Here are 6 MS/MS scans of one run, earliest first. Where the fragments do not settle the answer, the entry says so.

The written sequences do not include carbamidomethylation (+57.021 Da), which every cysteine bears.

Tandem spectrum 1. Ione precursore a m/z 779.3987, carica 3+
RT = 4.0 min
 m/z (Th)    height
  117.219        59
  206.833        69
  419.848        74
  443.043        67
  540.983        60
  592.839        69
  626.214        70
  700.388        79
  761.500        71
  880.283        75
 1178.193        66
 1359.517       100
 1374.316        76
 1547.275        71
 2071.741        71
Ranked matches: unidentified
Observed mass: 2335.174 Da

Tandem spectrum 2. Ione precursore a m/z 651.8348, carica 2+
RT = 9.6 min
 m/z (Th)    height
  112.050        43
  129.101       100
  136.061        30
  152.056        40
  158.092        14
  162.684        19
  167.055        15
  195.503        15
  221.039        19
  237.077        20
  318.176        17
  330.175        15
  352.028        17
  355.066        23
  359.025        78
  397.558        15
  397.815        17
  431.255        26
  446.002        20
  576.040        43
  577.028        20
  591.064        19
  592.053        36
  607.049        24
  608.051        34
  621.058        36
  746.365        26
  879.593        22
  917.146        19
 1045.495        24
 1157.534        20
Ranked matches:
1) KQEAVEADLGNK with an M+1 precursor 0.75
Observed mass: 1301.655 Da (M+1 peak)
Identified fragments: 318.176 = y3, 431.255 = y4, 746.365 = y7, 129.101 = y1-H2O

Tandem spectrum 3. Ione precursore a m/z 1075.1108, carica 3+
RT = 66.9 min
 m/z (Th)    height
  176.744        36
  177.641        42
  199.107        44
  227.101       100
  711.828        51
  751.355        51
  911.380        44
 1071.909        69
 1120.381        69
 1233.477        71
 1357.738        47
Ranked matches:
1) SCRPASGECDLPEFCLGTSGECPQDTYK with an M+2 precursor 0.60
Observed mass: 3222.311 Da (M+2 peak)
Identified fragments: 751.355 = y6, 911.380 = y7, 1233.477 = b11

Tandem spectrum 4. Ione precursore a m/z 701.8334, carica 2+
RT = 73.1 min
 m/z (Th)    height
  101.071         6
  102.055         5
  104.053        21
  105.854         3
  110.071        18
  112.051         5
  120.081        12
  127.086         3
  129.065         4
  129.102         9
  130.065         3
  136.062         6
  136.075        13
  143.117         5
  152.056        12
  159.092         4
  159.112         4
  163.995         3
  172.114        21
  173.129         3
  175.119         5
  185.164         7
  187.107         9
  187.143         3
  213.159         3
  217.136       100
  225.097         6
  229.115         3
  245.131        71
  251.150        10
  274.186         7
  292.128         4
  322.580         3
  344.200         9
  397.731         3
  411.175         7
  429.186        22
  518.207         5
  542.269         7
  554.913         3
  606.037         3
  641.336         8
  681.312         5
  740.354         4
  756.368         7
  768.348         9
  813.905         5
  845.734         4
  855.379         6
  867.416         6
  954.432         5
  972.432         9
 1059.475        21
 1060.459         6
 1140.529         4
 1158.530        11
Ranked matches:
1) MLVSSEDVLHSW 0.99
Modifications: none; Matched intensity: 66%; Bond coverage: 8 of 11; Observed mass: 1401.652 Da
Identified fragments: 292.128 = y2, 429.186 = y3, 542.269 = y4, 641.336 = y5, 756.368 = y6, 972.432 = y8, 1059.475 = y9, 1158.530 = y10, 245.131 = b2, 344.200 = b3, 411.175 = y3-H2O, 954.432 = y8-H2O, 1140.529 = y10-H2O, 217.136 = a2, 159.112 = int(VS-CO), 185.164 = int(LV-CO), 187.107 = int(VS), 213.159 = int(LV), 225.097 = int(HS), 251.150 = int(LH), 102.055 = imm E, 104.053 = imm M, 110.071 = imm H, 159.092 = imm W

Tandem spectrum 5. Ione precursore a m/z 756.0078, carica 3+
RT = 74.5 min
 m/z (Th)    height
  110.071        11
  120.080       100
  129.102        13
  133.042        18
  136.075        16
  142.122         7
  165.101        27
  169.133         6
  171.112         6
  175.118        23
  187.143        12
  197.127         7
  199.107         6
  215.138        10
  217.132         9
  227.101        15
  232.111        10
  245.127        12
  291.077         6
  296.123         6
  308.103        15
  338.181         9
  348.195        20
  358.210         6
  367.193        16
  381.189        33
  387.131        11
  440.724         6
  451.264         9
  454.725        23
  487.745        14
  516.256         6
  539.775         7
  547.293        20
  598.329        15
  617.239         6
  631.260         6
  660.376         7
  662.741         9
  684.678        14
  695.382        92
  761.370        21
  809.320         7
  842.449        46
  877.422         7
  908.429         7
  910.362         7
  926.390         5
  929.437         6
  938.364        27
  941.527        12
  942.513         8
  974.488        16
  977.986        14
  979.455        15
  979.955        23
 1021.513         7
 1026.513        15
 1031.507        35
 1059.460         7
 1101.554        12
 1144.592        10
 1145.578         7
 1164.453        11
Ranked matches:
1) FCTERDEPECVFPFIYR with an M+1 precursor 0.99
Modifications: only the fixed ones; Matched intensity: 56%; Bond coverage: 12 of 16; From protein: Seminal plasma protein BSP-30 kDa (P81019); Observed mass: 2265.002 Da (M+1 peak)
Identified fragments: 175.118 = y1, 338.181 = y2, 451.264 = y3, 598.329 = y4, 695.382 = y5, 348.195 = y5(2+), 842.449 = y6, 941.527 = y7, 1101.554 = y8, 979.455 = y15(2+), 1059.460 = y16(2+), 308.103 = b2, 809.320 = b6, 938.364 = b7, 1164.453 = b9, 662.741 = b10(2+), 910.362 = a7, 199.107 = int(EP-CO), 217.132 = int(FP-CO), 227.101 = int(EP), 245.127 = int(FP), 358.210 = int(PFI), 387.131 = int(PEC), 120.080 = imm F, 133.042 = imm C(cam), 136.075 = imm Y, 979.955 = y15(2+) 13C

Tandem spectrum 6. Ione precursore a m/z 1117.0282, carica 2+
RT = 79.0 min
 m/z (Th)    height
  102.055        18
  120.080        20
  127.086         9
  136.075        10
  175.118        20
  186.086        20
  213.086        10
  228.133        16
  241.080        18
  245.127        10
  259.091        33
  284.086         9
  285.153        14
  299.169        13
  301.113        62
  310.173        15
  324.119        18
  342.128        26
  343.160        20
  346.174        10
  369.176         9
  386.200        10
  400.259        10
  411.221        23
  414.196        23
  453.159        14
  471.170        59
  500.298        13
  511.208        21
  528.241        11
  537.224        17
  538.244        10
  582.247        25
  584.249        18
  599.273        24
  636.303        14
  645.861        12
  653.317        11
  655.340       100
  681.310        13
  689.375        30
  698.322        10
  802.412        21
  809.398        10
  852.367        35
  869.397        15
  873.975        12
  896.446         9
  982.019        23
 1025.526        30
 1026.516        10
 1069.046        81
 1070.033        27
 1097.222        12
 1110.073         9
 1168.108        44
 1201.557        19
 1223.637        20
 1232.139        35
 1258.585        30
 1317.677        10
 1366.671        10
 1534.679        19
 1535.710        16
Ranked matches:
1) ANDLNAVFEGPACAFPFTYK with an M+1 precursor 0.99
Modifications: only the fixed ones; Matched intensity: 41%; Bond coverage: 12 of 19; From protein: Seminal plasma protein BSP-30 kDa (P81019); Observed mass: 2232.042 Da (M+1 peak)
Identified fragments: 310.173 = y2, 411.221 = y3, 655.340 = y5, 802.412 = y6, 1201.557 = y10, 1258.585 = y11, 1534.679 = y13, 186.086 = b2, 301.113 = b3, 414.196 = b4, 528.241 = b5, 599.273 = b6, 284.086 = b3-NH3, 511.208 = b5-NH3, 582.247 = b6-NH3, 681.310 = b7-NH3, 386.200 = a4, 285.153 = int(NAV), 299.169 = int(LNA), 343.160 = int(NDL), 346.174 = int(PFT), 102.055 = imm E, 120.080 = imm F, 136.075 = imm Y

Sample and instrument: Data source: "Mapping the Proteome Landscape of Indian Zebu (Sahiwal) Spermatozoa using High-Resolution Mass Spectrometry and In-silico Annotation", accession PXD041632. Material from Bos taurus was analysed. The sample: strain: Sahiwal; material: spermatozoa. For digestion, trypsin was used. The peptides were measured on maXis.